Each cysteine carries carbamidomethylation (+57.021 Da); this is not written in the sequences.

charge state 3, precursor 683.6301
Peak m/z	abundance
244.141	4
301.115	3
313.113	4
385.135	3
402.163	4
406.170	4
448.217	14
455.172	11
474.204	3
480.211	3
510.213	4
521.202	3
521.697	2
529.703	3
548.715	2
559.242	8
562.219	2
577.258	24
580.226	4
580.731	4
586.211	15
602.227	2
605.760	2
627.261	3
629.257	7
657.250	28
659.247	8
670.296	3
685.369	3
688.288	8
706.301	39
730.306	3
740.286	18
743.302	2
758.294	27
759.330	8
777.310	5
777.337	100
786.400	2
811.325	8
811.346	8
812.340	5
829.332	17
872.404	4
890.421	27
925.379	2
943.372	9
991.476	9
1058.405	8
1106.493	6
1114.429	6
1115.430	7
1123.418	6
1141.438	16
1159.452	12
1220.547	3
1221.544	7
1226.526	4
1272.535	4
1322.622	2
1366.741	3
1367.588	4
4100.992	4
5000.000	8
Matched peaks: {"777.337": "y7", "706.301": "y6", "657.250": "b6", "758.294": "b7", "890.421": "y8", "577.258": "y5", "740.286": "b7-H2O", "829.332": "b8", "1141.438": "b11-H2O", "586.211": "b5", "448.217": "y4", "1159.452": "b11", "455.172": "b4", "991.476": "y9", "943.372": "b9", "759.330": "y7-H2O", "1058.405": "b10", "688.288": "y6-H2O", "559.242": "y5-H2O", "811.325": "b8-H2O", "629.257": "a6", "1106.493": "y10", "1272.535": "b12", "402.163": "TAND internal", "244.141": "y2-H2O", "406.170": "b8-H2O++", "872.404": "y8-H2O", "580.731": "b11++ 13C", "580.226": "b11++", "529.703": "b10++", "730.306": "a7", "301.115": "AND internal", "1220.547": "y11"}
Rank 1: HAMDMATANDTIAEEGESR - very high
Modifications: none; Chemical formula: C80H129N25O34S2; Mass error: +5.3 ppm; Share of listed intensity explained: 79%; Backbone bonds with an ion: 12 of 18; Precursor neutral mass: 2047.868 Da; Order not fixed by the main ion series: H1-D4, G16-R19

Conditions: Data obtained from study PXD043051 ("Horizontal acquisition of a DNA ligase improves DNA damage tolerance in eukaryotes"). Species: Adineta vaga. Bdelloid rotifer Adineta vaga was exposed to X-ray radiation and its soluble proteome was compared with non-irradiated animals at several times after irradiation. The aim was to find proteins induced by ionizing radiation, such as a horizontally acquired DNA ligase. Conditions of this sample: material: whole animal soluble protein extract. The peptides result from digestion with trypsin. Run on timsTOF Pro.